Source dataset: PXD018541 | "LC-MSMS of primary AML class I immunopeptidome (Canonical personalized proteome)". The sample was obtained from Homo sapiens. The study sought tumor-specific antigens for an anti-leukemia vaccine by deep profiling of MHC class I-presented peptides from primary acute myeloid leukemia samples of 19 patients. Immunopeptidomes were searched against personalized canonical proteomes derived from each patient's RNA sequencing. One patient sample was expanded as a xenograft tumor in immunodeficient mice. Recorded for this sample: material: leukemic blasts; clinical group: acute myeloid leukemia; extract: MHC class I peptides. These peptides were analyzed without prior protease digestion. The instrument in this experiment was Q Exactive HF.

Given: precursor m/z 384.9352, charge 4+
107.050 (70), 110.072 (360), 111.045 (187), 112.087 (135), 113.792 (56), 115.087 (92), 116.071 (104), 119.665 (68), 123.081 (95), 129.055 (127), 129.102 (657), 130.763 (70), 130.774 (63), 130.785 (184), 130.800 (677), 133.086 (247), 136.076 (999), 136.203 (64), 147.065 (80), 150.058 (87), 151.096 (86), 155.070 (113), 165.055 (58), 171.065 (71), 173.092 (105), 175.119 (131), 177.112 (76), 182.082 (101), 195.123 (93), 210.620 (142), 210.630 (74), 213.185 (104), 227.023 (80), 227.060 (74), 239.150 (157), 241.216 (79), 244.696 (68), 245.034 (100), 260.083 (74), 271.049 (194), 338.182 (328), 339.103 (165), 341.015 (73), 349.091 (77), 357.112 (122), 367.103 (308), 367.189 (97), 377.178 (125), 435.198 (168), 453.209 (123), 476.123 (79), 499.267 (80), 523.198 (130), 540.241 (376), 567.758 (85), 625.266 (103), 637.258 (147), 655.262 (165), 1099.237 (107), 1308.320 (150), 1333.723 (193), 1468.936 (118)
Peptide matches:
#1 KYRDRYDSDRY (prob. 0.99)
Theoretical neutral mass: 1535.7117 Da; Precursor mass error: -0.0 ppm; Bonds covered: 5 of 10; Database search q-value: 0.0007; From protein: Eukaryotic translation initiation factor 4B (EIF4B, P23588); Residues: 223-233; Organism: Homo sapiens; Neutral mass: 1535.712 Da; Order taken from the database: K1-Y6
Peak annotations: 182.082 = y1, 338.182 = y2, 453.209 = y3, 540.241 = y4, 655.262 = y5, 435.198 = y3-18, 637.258 = y5-18, 112.087 = R-17 immonium, 136.076 = Y immonium